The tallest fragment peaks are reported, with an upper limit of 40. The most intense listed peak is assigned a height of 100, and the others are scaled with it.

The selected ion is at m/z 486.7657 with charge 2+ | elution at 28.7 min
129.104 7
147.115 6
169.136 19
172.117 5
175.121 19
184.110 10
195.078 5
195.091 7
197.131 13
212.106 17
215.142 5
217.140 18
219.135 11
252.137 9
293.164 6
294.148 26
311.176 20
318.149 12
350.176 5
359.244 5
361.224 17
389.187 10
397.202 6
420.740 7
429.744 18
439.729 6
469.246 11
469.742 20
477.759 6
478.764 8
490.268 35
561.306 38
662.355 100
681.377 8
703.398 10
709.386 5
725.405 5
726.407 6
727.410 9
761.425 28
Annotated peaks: y6 (662.355) | y5 (561.306) | y4 (490.268) | y7 (761.425) | b3-NH3 (294.148) | b3 (311.176) | y1 (175.121) | internal PV-CO (169.136) | y8^2 (429.744) | y3 (361.224) | b2 (212.106) | internal PV (197.131) | a2 (184.110) | y8-H2O^2 (420.740) | prec-H2O^2 (477.759) | b3-H2O (293.164) | b2-NH3 (195.078)
Possible peptides:
#1 NPVTAESVR [confident, 99%]
Molecular formula: C40H69N13O15
Precursor error: +13.6 ppm
Explained intensity: 66%
Backbone bonds with an ion: 7 of 8
Observed mass: 971.517 Da
Stretches of unproven order: S7-V8

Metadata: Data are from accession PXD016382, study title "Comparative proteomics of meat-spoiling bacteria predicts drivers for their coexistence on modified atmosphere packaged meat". Recorded for this sample: material: bacterial cells; medium: meat simulation medium; time: exponential growth phase. Enzyme: trypsin. The instrument in this experiment was Q Exactive HF-X; ions were fragmented by HCD.